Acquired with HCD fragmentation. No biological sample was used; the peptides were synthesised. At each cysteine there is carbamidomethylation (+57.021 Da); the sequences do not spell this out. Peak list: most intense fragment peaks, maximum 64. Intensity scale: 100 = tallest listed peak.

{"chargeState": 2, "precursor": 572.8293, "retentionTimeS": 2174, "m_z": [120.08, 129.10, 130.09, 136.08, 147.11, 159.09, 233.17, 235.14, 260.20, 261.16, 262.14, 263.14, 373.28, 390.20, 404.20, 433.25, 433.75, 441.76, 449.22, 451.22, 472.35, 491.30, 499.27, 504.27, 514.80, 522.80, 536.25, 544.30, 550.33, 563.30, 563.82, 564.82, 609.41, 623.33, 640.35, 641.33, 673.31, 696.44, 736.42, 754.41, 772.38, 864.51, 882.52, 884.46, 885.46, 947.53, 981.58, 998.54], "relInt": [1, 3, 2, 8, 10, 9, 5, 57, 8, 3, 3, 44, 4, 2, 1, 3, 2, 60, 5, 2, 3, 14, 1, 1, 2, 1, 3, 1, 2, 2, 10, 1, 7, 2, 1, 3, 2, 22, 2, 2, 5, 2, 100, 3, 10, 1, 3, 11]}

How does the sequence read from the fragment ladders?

The neutral mass is 1143.644 Da for the 2+ precursor at m/z 572.8293.

y ions, from the C-terminus, starting at water plus a proton (19.018):
y1 147.11: +128.09 = K
y2 260.20: +113.09 = L/I
y3 373.28: +113.08 = L/I
y4 472.35: +99.07 = V
y5 609.41: +137.06 = H
y6 696.44: +87.03 = S
y7 882.52: +186.08 = W
y8 981.58: +99.06 = V
The whole peptide (MH+) lies 163.07 above the last y ion, matching Y

Series: b; read from: N-terminus; start: a proton (1.007):
b2 263.14: +262.13 = possibly V + Y
b3 449.22: +186.08 = W
b4 536.25: +87.03 = S
b5 673.31: +137.06 = H
b6 772.38: +99.07 = V
b7 885.46: +113.08 = L/I
b8 998.54: +113.08 = L/I
Gap between the last b ion and the whole peptide (MH+, less water): 128.10 = K

The matched peptide reads YVWSHVILK and has a calculated mass of 1143.644 Da. The ladders do not distinguish L from I.

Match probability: 0.99
Identified fragments:
mz,ion
147.11,y1
260.20,y2
373.28,y3
472.35,y4
609.41,y5
696.44,y6
882.52,y7
441.76,y7++
981.58,y8
491.30,y8++
263.14,b2
449.22,b3
536.25,b4
673.31,b5
772.38,b6
885.46,b7
998.54,b8
129.10,y1-H2O
130.09,y1-NH3
864.51,y7-H2O
433.25,y7-NH3++
235.14,a2
563.82,precursor-H2O++
136.08,immonium Y
159.09,immonium W